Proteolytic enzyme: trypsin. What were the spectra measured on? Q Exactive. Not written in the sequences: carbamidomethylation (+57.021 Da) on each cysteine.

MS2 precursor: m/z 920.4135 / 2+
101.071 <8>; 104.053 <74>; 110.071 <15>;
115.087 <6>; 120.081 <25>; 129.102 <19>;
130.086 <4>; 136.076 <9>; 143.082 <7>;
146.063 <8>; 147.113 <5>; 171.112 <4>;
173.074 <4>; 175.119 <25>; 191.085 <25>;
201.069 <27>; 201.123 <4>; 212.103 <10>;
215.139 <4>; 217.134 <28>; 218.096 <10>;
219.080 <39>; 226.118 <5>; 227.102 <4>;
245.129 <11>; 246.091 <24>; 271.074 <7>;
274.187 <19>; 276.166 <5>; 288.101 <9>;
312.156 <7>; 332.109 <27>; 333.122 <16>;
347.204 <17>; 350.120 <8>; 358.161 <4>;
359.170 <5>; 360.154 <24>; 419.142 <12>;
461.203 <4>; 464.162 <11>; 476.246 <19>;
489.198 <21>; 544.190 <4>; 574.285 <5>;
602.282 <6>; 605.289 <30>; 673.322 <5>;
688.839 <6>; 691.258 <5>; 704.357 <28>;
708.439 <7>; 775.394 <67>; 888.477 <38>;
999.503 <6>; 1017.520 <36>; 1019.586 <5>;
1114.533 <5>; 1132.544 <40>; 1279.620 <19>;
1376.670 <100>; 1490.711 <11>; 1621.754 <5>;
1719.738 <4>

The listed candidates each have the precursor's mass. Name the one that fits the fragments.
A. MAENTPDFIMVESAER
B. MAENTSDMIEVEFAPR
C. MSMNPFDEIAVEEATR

Option C.

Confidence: high
Matched peaks: 104.053: imm(M), 120.081: imm(F), 171.112: int. AV, 175.119: y1, 191.085: a2, 201.069: b2-18, 212.103: int. NP, 217.134: int. PF-28, 218.096: int. MN-28, 219.080: b2, 245.129: int. PF, 246.091: int. MN, 276.166: y2, 332.109: b3-18, 333.122: int. SMN, 347.204: y3, 350.120: b3, 358.161: int. DEI, 359.170: int. NPF, 360.154: int. PFD, 464.162: b4, 476.246: y4, 489.198: int. PFDE, 544.190: b5-17, 602.282: int. PFDEI, 605.289: y5, 673.322: int. PFDEIA, 688.839: y12^2+, 691.258: b6-17, 704.357: y6, 775.394: y7, 888.477: y8, 999.503: y9-18, 1017.520: y9, 1114.533: y10-18, 1132.544: y10, 1279.620: y11, 1376.670: y12, 1490.711: y13, 1621.754: y14